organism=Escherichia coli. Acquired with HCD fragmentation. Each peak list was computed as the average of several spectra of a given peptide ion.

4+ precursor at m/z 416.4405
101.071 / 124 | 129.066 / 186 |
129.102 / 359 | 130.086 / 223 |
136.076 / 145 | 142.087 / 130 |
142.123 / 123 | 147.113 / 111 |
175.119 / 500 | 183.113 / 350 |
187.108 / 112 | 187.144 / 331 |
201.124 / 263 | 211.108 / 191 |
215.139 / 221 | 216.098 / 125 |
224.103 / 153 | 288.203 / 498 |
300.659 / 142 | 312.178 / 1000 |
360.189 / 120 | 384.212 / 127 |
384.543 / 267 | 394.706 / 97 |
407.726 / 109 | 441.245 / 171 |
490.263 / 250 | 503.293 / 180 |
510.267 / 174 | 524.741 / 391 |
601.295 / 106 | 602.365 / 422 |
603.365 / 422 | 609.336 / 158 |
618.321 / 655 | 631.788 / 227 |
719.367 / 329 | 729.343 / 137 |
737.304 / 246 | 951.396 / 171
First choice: TNGQDVNMRGYDHR - highly likely, 90%
Monoisotopic mass: 1661.7329 Da | Intensity explained: 25% | Stretches of unproven order: T1-N2, G3-Q4, D5-V6, N7-D12
Assignments: 175.119 y1 | 312.178 y2 | 524.741 y8 2+ | 631.788 y10 2+ | 216.098 b2 | 101.071 imm Q | 136.076 imm Y